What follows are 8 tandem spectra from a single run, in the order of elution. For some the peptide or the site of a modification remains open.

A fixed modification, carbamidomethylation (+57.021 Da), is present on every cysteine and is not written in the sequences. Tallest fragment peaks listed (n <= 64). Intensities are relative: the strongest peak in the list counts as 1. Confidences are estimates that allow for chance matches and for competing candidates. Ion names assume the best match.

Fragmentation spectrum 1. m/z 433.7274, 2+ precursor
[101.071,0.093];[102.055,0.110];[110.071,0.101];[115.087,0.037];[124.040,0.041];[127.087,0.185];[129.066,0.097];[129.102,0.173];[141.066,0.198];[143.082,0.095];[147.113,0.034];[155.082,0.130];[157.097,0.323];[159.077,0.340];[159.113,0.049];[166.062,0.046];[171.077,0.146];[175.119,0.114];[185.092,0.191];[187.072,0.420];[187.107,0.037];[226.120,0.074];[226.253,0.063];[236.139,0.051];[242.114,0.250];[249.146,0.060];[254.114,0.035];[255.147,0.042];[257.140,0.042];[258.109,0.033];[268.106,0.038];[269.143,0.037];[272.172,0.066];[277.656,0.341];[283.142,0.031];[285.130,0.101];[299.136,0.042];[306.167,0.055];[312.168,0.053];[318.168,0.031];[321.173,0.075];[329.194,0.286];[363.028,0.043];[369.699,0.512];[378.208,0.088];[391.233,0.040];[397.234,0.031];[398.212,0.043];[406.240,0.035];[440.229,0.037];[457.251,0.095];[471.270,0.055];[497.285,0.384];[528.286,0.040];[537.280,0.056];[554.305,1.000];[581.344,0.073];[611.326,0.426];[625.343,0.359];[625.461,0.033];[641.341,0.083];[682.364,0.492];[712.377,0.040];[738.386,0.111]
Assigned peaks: 175.119 [y1] | 272.172 [y2] | 329.194 [y3] | 497.285 [y5] | 249.146 [y5++] | 625.343 [y7] | 738.386 [y8] | 369.699 [y8++] | 398.212 [y9++] | 129.066 [b2] | 242.114 [b3] | 299.136 [b4] | 255.147 [y2-NH3] | 312.168 [y3-NH3] | 101.071 [a2] | 226.120 [APG internal]
Leading candidate: AGP[+15.9949]GAAPGPR
Assignment confidence: medium

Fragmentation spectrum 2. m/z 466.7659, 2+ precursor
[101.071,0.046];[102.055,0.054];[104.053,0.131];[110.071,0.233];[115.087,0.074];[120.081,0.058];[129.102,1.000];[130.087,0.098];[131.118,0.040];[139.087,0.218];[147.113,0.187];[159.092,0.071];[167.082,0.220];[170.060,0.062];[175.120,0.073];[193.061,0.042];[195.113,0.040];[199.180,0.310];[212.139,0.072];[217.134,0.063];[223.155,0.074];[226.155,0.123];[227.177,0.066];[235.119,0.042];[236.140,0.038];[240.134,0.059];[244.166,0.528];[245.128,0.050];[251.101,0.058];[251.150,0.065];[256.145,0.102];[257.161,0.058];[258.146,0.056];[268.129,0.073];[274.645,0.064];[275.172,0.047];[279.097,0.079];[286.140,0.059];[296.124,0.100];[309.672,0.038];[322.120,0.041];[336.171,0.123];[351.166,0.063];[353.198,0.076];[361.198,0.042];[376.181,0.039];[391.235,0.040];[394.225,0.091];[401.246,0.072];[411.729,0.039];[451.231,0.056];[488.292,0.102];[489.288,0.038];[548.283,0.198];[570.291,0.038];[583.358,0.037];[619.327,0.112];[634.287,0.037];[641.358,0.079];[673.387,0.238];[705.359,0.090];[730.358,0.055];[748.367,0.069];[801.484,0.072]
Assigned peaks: 147.113 [y1] | 275.172 [y2] | 673.387 [y6] | 801.484 [y7] | 401.246 [y7++] | 129.102 [y1-H2O] | 130.087 [y1-NH3] | 257.161 [y2-H2O] | 258.146 [y2-NH3] | 101.071 [Imm-Q] | 104.053 [Imm-M]
Leading candidate: MKGLDIQK
Assignment confidence: medium

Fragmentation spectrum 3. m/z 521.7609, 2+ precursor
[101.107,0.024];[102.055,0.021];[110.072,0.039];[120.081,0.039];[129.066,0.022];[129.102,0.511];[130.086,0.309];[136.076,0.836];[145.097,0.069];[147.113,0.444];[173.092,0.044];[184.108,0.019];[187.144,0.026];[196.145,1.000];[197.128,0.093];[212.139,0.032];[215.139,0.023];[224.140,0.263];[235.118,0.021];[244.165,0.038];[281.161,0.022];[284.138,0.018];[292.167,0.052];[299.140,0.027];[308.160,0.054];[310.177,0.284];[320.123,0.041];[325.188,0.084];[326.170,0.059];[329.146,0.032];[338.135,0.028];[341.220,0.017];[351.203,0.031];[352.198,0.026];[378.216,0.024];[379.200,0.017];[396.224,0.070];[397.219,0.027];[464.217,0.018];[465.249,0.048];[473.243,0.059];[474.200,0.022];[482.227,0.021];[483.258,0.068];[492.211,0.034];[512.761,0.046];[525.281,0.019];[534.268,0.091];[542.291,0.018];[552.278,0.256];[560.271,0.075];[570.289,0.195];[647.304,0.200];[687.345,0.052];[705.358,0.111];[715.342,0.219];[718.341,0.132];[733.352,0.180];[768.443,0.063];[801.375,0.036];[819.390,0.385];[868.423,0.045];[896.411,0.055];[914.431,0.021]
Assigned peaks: no assignments
Leading candidate: no reliable match

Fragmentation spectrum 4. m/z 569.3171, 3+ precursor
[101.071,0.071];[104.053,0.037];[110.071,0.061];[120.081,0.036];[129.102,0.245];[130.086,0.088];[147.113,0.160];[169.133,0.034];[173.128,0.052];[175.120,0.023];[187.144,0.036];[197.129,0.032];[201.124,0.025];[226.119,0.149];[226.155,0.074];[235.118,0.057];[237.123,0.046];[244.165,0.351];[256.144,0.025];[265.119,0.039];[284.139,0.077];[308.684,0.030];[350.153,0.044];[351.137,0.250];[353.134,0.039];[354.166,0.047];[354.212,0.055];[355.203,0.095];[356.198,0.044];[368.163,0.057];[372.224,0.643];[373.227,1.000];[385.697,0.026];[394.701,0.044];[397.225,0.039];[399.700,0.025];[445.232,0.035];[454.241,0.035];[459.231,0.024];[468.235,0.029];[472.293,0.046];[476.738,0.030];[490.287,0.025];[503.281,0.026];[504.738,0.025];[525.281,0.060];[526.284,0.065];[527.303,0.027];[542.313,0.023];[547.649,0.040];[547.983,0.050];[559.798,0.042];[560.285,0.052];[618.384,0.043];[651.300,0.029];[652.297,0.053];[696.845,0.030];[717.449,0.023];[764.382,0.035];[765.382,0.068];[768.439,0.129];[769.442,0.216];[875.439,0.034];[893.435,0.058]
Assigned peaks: 147.113 [y1] | 490.287 [y4] | 618.384 [y5] | 717.449 [y6] | 129.102 [y1-H2O] | 130.086 [y1-NH3] | 197.129 [b2-CH4SO] | 547.649 [precursor-CH4SO+++] | 104.053 [Imm-M] | 547.983 [precursor-CH4SO+++ iso1]
Leading candidate: IM[+15.9949]RNLENTVKETIK isolated at M+1
Assignment confidence: medium

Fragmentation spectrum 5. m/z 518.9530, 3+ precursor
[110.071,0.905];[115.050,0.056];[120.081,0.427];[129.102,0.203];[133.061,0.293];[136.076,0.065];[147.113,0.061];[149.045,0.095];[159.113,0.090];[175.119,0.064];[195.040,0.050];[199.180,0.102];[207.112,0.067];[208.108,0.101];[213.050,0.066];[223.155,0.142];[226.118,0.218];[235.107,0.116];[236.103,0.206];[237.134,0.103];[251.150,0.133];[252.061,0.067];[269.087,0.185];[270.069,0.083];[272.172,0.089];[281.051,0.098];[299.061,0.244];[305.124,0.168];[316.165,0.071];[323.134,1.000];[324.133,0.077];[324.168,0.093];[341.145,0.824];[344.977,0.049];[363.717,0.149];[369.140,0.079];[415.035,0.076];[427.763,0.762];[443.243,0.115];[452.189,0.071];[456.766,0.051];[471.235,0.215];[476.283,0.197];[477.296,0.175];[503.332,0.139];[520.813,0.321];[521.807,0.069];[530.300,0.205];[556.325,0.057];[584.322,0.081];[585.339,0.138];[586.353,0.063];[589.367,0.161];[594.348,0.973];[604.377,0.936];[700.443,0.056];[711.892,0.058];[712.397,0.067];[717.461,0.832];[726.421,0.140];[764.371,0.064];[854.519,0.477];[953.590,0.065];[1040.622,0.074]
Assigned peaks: 147.113 [y1] | 503.332 [y4] | 604.377 [y5] | 717.461 [y6] | 854.519 [y7] | 427.763 [y7++] | 953.590 [y8] | 477.296 [y8++] | 1040.622 [y9] | 520.813 [y9++] | 594.348 [y10++] | 269.087 [b3] | 129.102 [y1-H2O] | 585.339 [y10-H2O++] | 195.040 [b2-NH3] | 252.061 [b3-NH3] | 207.112 [FS-CO internal] | 223.155 [HI-CO internal] | 235.107 [FS internal] | 237.134 [VH internal] | 251.150 [HI internal] | 324.168 [SVH internal] | 471.235 [FSVH internal] | 110.071 [Imm-H] | 120.081 [Imm-F]
Leading candidate: D[-18.0106]NGVFSVHITSLRK
Assignment confidence: fairly high
PTMs: dehydration on D1
Chemical formula: C69H111N21O20
Matched intensity: 57%
Bonds covered: 9 of 13

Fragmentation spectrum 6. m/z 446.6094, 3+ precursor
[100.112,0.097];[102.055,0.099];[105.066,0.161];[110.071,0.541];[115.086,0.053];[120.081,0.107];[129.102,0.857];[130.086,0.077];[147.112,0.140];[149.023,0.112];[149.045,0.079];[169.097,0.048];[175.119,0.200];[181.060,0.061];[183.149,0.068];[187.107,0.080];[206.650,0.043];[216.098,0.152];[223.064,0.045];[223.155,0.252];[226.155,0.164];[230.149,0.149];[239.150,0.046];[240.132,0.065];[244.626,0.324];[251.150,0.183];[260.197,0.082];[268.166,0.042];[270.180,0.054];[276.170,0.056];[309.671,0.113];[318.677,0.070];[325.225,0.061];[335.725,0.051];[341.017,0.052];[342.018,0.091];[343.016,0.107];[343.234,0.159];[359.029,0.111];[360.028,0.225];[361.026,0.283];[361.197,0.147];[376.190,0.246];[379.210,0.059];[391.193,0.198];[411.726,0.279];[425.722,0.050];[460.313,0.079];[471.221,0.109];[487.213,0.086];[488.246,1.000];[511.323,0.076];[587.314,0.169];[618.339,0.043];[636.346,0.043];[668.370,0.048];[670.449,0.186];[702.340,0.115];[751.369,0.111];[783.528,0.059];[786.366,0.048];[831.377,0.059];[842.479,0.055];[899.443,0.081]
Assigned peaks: 147.112 [y1] | 260.197 [y2] | 460.313 [y4] | 670.449 [y6] | 335.725 [y6++] | 783.528 [y7] | 216.098 [b2] | 668.370 [b6] | 129.102 [y1-H2O] | 130.086 [y1-NH3]
Leading candidate: SQNPKLPLSILK
Assignment confidence: fairly high
PTMs: none
Chemical formula: C61H108N16O17
Matched intensity: 19%
Bonds covered: 6 of 11

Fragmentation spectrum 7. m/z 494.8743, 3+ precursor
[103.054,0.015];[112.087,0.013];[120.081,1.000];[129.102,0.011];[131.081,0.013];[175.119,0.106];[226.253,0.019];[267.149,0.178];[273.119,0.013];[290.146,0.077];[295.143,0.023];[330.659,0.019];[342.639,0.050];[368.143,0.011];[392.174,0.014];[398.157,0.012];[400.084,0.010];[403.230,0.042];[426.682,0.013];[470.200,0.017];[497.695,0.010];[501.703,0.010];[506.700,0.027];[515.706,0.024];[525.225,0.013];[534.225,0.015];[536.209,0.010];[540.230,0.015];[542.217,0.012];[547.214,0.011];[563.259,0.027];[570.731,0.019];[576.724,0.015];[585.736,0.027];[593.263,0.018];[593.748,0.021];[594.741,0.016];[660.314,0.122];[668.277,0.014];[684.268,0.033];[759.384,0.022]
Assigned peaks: no assignments
Leading candidate: none found

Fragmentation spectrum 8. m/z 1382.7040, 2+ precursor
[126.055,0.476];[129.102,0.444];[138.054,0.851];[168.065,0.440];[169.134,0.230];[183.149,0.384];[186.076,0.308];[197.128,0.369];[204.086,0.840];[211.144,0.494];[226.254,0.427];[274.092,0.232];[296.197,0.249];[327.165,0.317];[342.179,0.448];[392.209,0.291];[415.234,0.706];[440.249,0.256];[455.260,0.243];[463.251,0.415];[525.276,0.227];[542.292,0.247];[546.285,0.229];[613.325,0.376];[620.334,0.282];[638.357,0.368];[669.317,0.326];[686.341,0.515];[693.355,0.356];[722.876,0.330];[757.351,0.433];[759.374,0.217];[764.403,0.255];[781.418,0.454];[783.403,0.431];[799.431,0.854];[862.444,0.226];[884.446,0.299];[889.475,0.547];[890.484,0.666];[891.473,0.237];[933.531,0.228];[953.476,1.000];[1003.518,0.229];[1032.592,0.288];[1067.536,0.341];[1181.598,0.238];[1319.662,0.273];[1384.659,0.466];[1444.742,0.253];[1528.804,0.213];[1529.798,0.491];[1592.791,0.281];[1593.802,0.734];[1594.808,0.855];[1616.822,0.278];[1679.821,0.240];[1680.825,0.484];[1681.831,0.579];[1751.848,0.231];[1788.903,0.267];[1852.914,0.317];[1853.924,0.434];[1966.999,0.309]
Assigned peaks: 392.209 [y4] | 463.251 [y5] | 757.351 [y7] | 953.476 [y9] | 1181.598 [y11] | 1593.802 [y15] | 1680.825 [y16] | 1751.848 [y17] | 1852.914 [y18] | 686.341 [b8] | 799.431 [b9] | 129.102 [y1-H2O] | 546.285 [y6-CH4SO] | 693.355 [y7-CH4SO] | 889.475 [y9-CH4SO] | 1616.822 [y16-CH4SO] | 1788.903 [y18-CH4SO] | 327.165 [b4-H2O] | 440.249 [b5-H2O] | 669.317 [b8-NH3] | 781.418 [b9-H2O] | 342.179 [LGGN internal] | 1594.808 [y15 iso1] | 1681.831 [y16 iso1] | 1853.924 [y18 iso1]
Leading candidate: SVASLGGNIITASPISDLN[+0.9840]PVFM[+15.9949]ASGTK
Assignment confidence: medium

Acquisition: Cleaved with trypsin. Run on Orbitrap Exploris 480.